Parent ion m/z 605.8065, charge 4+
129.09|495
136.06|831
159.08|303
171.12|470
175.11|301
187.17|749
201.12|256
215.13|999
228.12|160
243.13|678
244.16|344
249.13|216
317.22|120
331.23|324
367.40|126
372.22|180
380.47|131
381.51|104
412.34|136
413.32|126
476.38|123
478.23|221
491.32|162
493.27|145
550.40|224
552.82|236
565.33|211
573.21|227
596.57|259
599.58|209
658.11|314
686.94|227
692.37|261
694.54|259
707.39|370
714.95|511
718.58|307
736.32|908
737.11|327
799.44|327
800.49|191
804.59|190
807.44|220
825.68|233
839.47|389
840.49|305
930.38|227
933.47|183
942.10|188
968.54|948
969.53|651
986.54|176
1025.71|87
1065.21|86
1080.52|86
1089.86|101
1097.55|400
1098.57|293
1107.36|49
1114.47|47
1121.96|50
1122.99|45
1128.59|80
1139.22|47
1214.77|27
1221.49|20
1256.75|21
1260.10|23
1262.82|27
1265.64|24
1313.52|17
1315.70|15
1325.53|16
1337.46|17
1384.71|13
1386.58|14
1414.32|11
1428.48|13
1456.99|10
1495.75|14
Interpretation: LEQLEEKTEKSLGELDSSAEGK (0.90)
Formula: C101H170N26O42
Theoretical neutral mass: 2419.1966 Da
Intensity explained: 19%
Backbone bonds with an ion: 5 of 21
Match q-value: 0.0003
Source protein: Microtubule cross-linking factor 1 (Mtcl1, Q3UHU5)
Position in protein: 1177-1198
Taxon: Mus musculus
Order not fixed by the main ion series: L1-E2, L4-S11, G13-S17, S18-K22
Fragment annotation:
mz,ion
215.13,a2
243.13,b2
714.95,b12 2+
129.09,y1-H2O
658.11,b11 2+
491.32,y5
1089.86,y20 2+
1025.71,y19 2+
1080.52,y20-H2O 2+
1128.59,b21-H2O 2+
1315.70,b11

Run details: The analysed material came from Mus musculus. Recorded for this sample: strain: TX1072 female embryonic stem cell line or derived clone; material: embryonic stem cell nuclear extract; extract: anti-FLAG immunoprecipitation, on-bead digest. Digestion of the proteins employed trypsin. MS/MS on Orbitrap Fusion, fragmentation by HCD. Fragment masses are of low resolution, good to about 0.5 m/z.